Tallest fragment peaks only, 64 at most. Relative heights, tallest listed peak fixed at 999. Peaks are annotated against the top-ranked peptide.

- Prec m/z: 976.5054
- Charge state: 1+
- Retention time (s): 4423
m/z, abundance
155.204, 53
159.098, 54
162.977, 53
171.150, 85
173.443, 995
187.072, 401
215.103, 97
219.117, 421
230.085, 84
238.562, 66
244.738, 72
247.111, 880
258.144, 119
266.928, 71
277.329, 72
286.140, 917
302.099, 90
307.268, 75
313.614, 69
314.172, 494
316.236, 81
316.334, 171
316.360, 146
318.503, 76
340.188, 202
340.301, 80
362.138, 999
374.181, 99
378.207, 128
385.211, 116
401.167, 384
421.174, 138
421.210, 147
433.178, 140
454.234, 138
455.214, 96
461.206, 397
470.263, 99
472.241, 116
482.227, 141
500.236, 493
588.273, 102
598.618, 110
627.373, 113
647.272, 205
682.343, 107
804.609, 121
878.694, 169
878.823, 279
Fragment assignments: 378.207 y3; 187.072 b2; 286.140 b3; 385.211 b4; 500.236 b5; 627.373 y6-CH4SO; 482.227 b5-H2O; 682.343 b7-CH4SO; 258.144 a3; 472.241 a5; 314.172 int VVD; 362.138 int DVM[+15.9949]; 461.206 int VDVM[+15.9949]
Candidate: GEVVDVM[+15.9949]VI - very high, 99%
Mods: oxidation on M7; Theoretical neutral mass: 975.4947 Da; Precursor error: +3.5 ppm; Protein match: Gephyrin (GPHN, Q9NQX3); Measured neutral mass: 975.498 Da; Order not shown by the fragments: G1-E2, M7-I9

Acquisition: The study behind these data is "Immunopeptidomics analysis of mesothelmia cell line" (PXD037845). The biological material was derived from Homo sapiens. The peptides were measured without protease digestion. MS used: Orbitrap Fusion.